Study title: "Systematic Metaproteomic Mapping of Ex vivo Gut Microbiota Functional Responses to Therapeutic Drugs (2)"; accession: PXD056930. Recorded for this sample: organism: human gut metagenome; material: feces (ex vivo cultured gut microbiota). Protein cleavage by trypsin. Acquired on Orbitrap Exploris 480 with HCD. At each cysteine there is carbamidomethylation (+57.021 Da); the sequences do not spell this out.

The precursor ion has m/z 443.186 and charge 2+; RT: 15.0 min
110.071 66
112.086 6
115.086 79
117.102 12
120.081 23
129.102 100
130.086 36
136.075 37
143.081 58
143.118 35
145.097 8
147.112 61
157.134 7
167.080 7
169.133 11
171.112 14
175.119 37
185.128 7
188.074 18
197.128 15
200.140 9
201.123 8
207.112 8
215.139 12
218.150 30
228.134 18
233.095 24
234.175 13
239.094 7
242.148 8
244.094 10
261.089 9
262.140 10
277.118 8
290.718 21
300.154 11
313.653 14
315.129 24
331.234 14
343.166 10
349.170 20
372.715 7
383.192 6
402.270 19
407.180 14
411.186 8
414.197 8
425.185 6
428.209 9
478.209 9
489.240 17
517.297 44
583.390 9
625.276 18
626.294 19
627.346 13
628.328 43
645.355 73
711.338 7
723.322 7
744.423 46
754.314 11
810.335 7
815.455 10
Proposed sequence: MEFESDK
Match probability: 0.99
Formula: C37H56N8O15S
Monoisotopic mass: 884.3586 Da
Fragment annotation: 120.08 -> immonium F; 129.10 -> y1-H2O; 130.09 -> y1-NH3; 147.11 -> y1; 233.10 -> a2; 261.09 -> b2; 262.14 -> y2; 349.17 -> y3; 478.21 -> y4; 625.28 -> y5; 754.31 -> y6